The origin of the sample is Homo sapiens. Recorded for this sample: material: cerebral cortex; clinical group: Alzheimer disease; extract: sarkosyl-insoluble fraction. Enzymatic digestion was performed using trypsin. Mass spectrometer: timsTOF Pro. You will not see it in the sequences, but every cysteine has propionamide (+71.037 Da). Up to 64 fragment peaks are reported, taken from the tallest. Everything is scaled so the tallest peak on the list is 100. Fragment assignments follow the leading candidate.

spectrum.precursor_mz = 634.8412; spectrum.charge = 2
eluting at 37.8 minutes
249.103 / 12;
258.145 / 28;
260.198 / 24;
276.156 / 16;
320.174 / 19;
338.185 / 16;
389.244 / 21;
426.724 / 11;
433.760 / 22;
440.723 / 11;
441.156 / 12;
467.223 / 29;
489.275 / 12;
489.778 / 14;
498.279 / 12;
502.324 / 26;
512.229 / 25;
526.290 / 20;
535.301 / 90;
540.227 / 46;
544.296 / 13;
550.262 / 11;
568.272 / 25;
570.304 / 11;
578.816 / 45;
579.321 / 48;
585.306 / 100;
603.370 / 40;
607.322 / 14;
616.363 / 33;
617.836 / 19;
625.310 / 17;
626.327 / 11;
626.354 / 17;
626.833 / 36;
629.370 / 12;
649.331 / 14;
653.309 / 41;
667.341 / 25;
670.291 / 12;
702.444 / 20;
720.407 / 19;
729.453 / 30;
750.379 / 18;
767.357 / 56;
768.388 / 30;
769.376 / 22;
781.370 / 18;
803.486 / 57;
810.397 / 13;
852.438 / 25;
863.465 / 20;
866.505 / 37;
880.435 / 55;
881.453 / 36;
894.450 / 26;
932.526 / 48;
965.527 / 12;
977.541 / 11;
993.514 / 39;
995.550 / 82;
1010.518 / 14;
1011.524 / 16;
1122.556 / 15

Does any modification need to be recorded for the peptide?
None to report.

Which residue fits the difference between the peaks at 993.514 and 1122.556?
The step is 129.042; glutamate (E) has residue mass 129.043 and matches it.

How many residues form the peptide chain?
The peptide has 10 residues.

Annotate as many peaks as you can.
- y2 +EK, 276.156
- y3 +L, 389.244
- y4 +L, 502.324
- y5 +N, 616.363
- y6 +L, 729.453
- y7 +H, 866.505
- y7++, 433.760
- y8 +E, 995.550
- y8++, 498.279
- y9++ +C, 585.306
- b4, 540.227
- b5 +L, 653.309
- b6 +N, 767.357
- b7 +L, 880.435
- b7++, 440.723
- b8 +L, 993.514
- b9 +E, 1122.556
- y2-H2O, 258.145
- y8-H2O, 977.541
- y8-H2O++, 489.275
- a4, 512.229
- a5, 625.310
- a7, 852.438
- a8, 965.527
- prec-NH3++, 626.327
- internal CEH, 441.156
- y8-H2O++ 13C, 489.778

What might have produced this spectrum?
VCEHLNLLEK
Match confidence: 99%
Probably mixed in: LSHETVTIELK (2+, m/z 635.36): y2 260.198, b3 338.185, b4 467.223, b5 568.272, y5 603.370, b6 667.341, y6 702.444, b7 768.388, y7 803.486, y8 932.526, b9 1010.518